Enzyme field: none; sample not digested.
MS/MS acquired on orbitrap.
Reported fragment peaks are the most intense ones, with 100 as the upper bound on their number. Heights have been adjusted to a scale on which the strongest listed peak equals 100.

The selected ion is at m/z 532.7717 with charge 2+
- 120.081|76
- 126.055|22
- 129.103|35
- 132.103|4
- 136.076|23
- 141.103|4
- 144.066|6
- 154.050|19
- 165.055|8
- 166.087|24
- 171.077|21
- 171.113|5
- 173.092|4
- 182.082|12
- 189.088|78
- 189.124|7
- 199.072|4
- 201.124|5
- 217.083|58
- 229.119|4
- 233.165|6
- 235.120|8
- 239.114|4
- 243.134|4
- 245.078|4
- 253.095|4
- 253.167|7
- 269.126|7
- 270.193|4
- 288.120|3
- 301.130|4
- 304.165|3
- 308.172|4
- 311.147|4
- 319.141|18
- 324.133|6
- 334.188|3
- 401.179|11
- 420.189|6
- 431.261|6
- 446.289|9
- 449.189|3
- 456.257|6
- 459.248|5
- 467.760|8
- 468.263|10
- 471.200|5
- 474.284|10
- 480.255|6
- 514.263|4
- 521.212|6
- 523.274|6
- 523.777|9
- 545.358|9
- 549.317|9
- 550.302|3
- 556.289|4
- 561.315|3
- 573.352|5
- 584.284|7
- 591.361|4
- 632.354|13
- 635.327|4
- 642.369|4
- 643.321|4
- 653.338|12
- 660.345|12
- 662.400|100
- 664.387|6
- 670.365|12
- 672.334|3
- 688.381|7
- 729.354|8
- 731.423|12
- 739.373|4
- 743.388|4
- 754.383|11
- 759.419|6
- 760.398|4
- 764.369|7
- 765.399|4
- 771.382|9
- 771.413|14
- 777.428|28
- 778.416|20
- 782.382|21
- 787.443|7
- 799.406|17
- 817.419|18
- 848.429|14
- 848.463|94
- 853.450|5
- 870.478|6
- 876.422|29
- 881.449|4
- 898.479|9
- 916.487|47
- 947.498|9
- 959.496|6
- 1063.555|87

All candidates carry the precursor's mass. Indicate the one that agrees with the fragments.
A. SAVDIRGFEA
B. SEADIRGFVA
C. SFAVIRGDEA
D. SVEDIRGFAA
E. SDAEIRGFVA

B
The number of matched b and y ions is 1 for A, 10 for B, 1 for C, 0 for D and 6 for E.

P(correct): 99%
Peak annotations:
- immonium F, 120.081
- y2-18, 171.113
- a2, 189.088
- y2, 189.124
- b2-18, 199.072
- b2, 217.083
- b3, 288.120
- int(GFV), 304.165
- int(ADIR), 456.257
- int(IRGF), 474.284
- y9-18^2, 480.255
- y5, 549.317
- y6, 662.400
- b6, 672.334
- b7, 729.354
- y7-18, 759.419
- y7-17, 760.398
- y7, 777.428
- a8, 848.429
- y8, 848.463
- b8, 876.422
- y9-18, 959.496